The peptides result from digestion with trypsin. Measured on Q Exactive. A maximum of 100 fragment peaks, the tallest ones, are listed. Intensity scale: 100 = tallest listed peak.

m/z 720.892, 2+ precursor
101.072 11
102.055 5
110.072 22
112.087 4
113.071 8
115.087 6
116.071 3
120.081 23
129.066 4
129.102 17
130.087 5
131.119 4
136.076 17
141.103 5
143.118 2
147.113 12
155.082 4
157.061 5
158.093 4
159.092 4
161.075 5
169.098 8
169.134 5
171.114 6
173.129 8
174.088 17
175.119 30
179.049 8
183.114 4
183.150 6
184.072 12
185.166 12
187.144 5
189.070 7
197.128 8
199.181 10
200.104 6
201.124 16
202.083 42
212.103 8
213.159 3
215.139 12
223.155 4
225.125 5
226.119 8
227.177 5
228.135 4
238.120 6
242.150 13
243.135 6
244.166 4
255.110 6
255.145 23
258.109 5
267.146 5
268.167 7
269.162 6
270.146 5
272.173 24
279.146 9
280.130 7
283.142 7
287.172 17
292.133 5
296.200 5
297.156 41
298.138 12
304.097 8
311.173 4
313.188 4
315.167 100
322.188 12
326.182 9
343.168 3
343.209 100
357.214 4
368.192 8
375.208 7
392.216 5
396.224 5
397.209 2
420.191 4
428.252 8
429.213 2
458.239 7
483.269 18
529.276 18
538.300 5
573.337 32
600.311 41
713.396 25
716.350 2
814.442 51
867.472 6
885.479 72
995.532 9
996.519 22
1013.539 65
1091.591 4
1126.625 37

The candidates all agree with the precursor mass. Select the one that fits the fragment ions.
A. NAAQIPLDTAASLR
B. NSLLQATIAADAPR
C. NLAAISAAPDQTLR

B. Matched b and y ions per candidate: 2 for A, 14 for B and 2 for C.

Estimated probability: 99%
Peak assignments: 175.119: y1+; 272.173: y2+; 343.209: y3+; 458.239: y4+; 529.276: y5+; 600.311: y6+; 713.396: y7+; 814.442: y8+; 885.479: y9+; 1013.539: y10+; 1126.625: y11+; 202.083: b2+; 315.167: b3+; 428.252: b4+; 158.093: y1-NH3+; 255.145: y2-NH3+; 326.182: y3-NH3+; 867.472: y9-H2O+; 995.532: y10-H2O+; 996.519: y10-NH3+; 184.072: b2-H2O+; 297.156: b3-H2O+; 298.138: b3-NH3+; 538.300: b5-H2O+; 174.088: a2+; 287.172: a3+; 141.103: int AP-CO; 169.098: int AP; 173.129: int SL-CO; 183.114: int SL-H2O; 187.144: int TI-CO; 197.128: int TI-H2O; 199.181: int LL-CO; 200.104: int QA; 201.124: int SL; 215.139: int TI; 227.177: int LL; 242.150: int LQ; 258.109: int AAD; 313.188: int LQA; 357.214: int ATIA; 101.072: immonium Q; 112.087: immonium R-NH3